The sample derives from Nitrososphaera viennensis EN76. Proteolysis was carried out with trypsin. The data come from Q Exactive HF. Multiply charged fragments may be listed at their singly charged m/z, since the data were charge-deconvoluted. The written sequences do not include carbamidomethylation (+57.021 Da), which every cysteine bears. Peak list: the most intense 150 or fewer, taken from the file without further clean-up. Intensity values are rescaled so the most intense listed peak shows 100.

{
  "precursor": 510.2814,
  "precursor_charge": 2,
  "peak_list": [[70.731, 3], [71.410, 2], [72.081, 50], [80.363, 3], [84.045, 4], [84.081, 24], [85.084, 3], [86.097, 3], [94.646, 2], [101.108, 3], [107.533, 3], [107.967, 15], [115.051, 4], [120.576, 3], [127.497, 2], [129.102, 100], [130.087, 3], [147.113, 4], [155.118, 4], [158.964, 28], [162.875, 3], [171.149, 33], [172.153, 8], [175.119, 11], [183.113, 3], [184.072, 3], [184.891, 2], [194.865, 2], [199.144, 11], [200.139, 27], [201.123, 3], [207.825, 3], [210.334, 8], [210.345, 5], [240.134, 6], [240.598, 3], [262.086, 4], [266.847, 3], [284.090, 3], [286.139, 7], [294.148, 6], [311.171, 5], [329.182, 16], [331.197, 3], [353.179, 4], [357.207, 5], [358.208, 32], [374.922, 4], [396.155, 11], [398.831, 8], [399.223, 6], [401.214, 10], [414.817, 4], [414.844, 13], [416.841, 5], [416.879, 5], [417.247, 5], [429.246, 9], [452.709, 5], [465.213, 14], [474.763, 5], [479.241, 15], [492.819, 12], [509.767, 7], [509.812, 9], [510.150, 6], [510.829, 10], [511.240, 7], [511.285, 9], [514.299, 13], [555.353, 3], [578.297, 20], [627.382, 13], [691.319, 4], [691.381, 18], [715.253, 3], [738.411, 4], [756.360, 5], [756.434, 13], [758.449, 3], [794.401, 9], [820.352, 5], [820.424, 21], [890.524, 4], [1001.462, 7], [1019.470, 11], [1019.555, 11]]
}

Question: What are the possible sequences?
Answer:
1) AKEIIGNM(+15.99)K | 99%

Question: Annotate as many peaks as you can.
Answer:
147.11	y(1)
294.15	y(2)
465.21	y(4)
578.30	y(5)
691.38	y(6)
820.42	y(7)
474.76	y(8)(2+)
200.14	b(2)
329.18	b(3)
555.35	b(5)
129.10	y(1)-H2O
130.09	y(1)-NH3
401.21	y(4)-CH4SO
514.30	y(5)-CH4SO
627.38	y(6)-CH4SO
183.11	b(2)-NH3
311.17	b(3)-H2O
1019.56	precursor
84.05	immonium E-H2O
84.08	immonium K-NH3
86.10	immonium L/I
101.11	immonium K
85.08	immonium K-NH3 iso1

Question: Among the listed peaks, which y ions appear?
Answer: y1, y2, y4, y5, y6, y7 and y8.

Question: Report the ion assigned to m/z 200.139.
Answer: The annotation at m/z 200.139 is b(2), which stands for the first 2 residues (AK), charge 1+.